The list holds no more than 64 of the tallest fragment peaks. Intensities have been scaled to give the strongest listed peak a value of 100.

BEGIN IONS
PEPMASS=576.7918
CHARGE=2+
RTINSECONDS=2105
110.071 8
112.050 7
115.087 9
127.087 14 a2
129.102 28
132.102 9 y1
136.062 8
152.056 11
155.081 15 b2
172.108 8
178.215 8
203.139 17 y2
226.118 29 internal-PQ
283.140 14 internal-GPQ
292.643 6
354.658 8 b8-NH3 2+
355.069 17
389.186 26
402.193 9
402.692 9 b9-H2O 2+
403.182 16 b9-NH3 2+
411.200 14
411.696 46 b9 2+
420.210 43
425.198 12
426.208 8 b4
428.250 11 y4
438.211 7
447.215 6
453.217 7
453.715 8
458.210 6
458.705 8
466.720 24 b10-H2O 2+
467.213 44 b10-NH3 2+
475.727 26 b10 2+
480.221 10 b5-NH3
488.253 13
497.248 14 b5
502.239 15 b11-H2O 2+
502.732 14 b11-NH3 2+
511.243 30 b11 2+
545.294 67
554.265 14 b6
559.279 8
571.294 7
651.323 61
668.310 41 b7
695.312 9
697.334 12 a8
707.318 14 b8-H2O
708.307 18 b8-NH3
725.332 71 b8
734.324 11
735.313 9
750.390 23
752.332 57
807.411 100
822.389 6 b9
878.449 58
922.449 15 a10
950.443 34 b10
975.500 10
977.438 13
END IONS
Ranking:
1. GPRDAGNGPQAL	confident
Mods: none; Calculated monoisotopic mass: 1151.5683 Da; Cleavages seen: 9 of 11; Protein match: SH3 domain and tetratricopeptide repeat-containing protein 1 (SH3TC1, Q8TE82); Protein positions: 226-237; Protein's organism: Homo sapiens; Precursor neutral mass: 1151.569 Da

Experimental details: The biological source of the sample is Homo sapiens. Sample conditions: extract: HLA-I bound peptides (immunoprecipitation). The peptides went into the measurement without being digested by a protease. Tandem mass spectra were obtained on Orbitrap Fusion Lumos by means of HCD fragmentation.